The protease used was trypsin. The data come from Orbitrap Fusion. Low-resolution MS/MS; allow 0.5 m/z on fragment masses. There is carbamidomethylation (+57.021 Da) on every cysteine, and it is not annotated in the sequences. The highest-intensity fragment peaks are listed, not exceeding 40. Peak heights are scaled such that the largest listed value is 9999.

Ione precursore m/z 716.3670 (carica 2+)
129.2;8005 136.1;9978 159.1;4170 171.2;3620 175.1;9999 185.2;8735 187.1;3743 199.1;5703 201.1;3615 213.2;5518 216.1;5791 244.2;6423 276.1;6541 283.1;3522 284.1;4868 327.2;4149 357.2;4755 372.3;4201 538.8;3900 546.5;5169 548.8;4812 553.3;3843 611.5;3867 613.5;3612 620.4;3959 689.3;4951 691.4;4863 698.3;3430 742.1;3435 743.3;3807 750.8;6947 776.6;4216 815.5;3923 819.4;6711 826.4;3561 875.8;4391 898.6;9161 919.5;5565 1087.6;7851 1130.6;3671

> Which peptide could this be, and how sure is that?
NTEPWIAAAAYPK
Probability correct: 99%

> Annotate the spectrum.
136.1	immonium Y
1087.6	y10
244.2	y2
216.1	b2
199.1	b2-NH3
691.4	y7
159.1	immonium W
327.2	b3-H2O
620.4	y6